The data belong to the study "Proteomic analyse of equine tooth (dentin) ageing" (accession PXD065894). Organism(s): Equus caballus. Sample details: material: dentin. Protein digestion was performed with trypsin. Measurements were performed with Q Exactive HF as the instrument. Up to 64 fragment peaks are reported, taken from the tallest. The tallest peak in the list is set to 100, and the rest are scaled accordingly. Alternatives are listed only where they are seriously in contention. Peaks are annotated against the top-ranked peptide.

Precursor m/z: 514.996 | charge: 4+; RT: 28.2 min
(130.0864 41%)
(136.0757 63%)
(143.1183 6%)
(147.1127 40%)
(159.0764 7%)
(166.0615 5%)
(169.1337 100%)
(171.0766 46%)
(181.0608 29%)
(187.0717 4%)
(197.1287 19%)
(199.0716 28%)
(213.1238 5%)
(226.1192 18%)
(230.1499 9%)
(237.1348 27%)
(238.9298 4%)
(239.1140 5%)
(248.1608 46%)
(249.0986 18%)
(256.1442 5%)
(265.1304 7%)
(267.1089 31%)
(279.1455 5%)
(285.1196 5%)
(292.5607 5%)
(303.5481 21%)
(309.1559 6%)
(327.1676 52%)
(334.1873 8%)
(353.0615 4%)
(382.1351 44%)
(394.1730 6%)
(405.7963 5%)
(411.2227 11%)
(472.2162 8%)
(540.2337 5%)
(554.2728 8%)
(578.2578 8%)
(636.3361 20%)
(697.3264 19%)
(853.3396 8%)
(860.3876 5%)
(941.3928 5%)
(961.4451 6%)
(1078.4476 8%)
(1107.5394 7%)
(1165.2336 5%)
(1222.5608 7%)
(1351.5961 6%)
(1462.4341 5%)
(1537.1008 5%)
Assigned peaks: 147.11 y1, 248.16 y2, 411.22 y3, 636.34 y5, 1107.54 y9, 554.27 y9²⁺, 1222.56 y10, 1351.60 y11, 540.23 b10²⁺, 130.09 y1-NH3, 230.15 y2-H2O, 199.07 b2-H2O, 334.19 internal PVH, 382.14 internal HEN(deam), 472.22 internal ERGE, 578.26 internal PVHEN(deam), 136.08 immonium Y
Match: ESGVPVHEN(deam)ERGEPQYTK
Conf.: very likely
Monoisotopic mass: 2055.9498 Da; Explained intensity: 41%; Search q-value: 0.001; Source protein: Dentin sialophosphoprotein (DSPP, F7BYK3); Protein's organism: Equus caballus; Precursor neutral mass: 2055.955 Da; Order taken from the database: E1-H7, R11-E13, P14-Q15